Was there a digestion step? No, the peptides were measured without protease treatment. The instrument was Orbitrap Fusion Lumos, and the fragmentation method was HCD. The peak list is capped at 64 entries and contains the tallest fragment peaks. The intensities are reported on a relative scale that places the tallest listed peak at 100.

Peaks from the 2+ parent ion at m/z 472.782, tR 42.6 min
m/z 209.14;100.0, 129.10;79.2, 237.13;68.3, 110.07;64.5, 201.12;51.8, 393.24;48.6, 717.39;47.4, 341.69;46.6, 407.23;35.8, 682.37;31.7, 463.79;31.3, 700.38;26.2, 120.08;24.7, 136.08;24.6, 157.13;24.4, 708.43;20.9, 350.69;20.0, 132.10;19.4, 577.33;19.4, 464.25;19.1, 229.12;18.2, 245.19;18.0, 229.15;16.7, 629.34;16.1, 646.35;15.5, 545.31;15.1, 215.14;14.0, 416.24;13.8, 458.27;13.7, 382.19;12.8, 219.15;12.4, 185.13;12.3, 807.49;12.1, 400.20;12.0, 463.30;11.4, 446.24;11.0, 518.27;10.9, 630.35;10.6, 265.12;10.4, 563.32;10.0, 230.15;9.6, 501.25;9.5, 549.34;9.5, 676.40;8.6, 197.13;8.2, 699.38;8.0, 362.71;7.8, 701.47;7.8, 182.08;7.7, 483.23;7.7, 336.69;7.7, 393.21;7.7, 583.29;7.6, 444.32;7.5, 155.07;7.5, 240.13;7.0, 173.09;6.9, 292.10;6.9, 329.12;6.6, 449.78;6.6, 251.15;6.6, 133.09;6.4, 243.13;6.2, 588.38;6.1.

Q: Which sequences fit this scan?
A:
1. HVYTKALL (very high)

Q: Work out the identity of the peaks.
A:
110.07  immonium H
132.10  y_1
136.08  immonium Y
157.13  internal AL-CO
185.13  internal AL
209.14  a_2
230.15  internal TK
237.13  b_2
245.19  y_2
265.12  internal YT
341.69  b_6-H2O(2+)
350.69  b_6(2+)
382.19  b_3-H2O
393.21  internal YTK
400.20  b_3
407.23  b_7(2+)
444.32  y_4
464.25  internal YTKA
483.23  b_4-H2O
501.25  b_4
629.34  b_5
682.37  b_6-H2O
700.38  b_6
708.43  y_6
807.49  y_7

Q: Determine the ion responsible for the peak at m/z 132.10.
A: m/z 132.10 is due to y_1, that is, the last residue (L), charge 1+.

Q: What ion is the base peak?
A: The signal at m/z 209.14 is annotated a_2: the first 2 residues (HV), charge 1+, minus CO.

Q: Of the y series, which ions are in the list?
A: y1, y2, y4, y6 and y7.